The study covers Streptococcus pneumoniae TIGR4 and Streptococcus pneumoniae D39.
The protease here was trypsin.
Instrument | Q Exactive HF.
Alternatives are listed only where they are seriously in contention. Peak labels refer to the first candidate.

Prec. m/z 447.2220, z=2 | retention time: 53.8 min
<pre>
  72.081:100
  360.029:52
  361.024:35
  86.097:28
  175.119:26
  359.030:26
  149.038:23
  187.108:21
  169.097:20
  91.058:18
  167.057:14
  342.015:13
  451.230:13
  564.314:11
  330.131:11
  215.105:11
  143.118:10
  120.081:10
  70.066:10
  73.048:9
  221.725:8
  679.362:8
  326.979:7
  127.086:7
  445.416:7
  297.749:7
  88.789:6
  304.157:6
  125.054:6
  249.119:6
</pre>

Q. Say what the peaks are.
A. immonium V (72.081), immonium L/I (86.097), y1+ (175.119), a2+ (187.108), y3+ (451.230), y4+ (564.314), b3+ (330.131), b2+ (215.105), immonium F (120.081), y2+ (304.157)

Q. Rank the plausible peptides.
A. VDDIFER
How sure: very strong, 99%

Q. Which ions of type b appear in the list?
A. b2 and b3.

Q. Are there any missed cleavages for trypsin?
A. Missed cleavages: none.

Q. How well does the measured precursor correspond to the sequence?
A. Calculated m/z 447.2218 implies an error of +0.4 ppm.

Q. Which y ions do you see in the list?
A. y1, y2, y3 and y4.